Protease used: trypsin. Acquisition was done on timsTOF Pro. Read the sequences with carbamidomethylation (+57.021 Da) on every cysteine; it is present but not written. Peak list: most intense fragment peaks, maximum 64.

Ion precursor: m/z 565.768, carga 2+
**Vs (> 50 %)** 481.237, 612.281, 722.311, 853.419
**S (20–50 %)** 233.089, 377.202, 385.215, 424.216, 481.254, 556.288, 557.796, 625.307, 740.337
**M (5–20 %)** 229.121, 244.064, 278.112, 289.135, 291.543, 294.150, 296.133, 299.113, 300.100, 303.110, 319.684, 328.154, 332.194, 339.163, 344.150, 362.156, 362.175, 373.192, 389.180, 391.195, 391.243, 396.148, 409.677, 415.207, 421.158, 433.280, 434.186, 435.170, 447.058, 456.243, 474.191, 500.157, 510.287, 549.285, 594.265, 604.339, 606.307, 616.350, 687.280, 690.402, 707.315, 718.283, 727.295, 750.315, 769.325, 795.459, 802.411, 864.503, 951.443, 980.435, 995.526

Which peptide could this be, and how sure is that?
YNLQMGYNK
Probability correct: 99%
Close rivals: none in contention

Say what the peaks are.
278.11 b2; 362.16 y6-NH3²⁺; 391.20 b3; 424.22 y3; 481.24 y4; 612.28 y5; 707.32 b6; 740.34 y6; 853.42 y7